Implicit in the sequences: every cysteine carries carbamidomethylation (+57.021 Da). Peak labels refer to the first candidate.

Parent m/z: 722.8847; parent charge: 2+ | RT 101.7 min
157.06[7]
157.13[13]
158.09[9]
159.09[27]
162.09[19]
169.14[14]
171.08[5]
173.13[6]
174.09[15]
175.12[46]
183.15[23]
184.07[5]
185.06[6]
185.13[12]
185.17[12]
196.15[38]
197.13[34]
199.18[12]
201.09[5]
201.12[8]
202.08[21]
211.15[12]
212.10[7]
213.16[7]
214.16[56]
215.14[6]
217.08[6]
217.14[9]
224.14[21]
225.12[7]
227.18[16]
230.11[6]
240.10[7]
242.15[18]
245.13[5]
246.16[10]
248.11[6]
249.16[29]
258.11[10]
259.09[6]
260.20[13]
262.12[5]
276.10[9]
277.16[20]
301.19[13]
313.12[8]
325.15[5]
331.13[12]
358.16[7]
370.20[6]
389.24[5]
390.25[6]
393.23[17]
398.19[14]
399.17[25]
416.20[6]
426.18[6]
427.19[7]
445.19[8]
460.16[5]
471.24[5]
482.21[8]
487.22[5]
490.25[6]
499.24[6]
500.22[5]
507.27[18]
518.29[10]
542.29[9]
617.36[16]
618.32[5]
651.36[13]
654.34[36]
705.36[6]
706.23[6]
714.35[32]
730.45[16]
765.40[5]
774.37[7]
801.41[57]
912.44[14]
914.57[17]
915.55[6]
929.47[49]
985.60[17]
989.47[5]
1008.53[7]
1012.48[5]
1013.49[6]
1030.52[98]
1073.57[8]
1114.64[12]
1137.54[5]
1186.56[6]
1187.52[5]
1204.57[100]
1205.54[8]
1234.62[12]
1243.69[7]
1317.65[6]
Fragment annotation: y2 +IK at 260.20; y3 +E at 389.24; y4 +E at 518.29; y5 +V at 617.36; y6 +I at 730.45; y8 +LA at 914.57; y9 +A at 985.60; y10 +E at 1114.64; y11 +E at 1243.69; b2 +NS at 202.08; b3 +E at 331.13; b4 +E at 460.16; b2-H2O at 184.07; b2-NH3 at 185.06; b3-H2O at 313.12; a2 at 174.09
Proposed sequence: NSEEALAIVEEIK (0.99)
Modified residues: none
Formula: C62H105N15O24
Precursor error: +6.3 ppm
Bond coverage: 9 of 12
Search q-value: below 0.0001
Observed mass: 1443.755 Da

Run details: This sample is of Bombyx mori origin. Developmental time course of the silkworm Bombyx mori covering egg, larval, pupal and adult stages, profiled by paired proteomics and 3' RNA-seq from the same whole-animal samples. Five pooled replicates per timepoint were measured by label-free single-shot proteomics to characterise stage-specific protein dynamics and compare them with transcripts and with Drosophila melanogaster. Conditions of this sample: material: whole animal; time: egg, freshly laid (white); stage: egg. Digestion of the proteins employed trypsin. Acquisition: HCD on Orbitrap Exploris 480.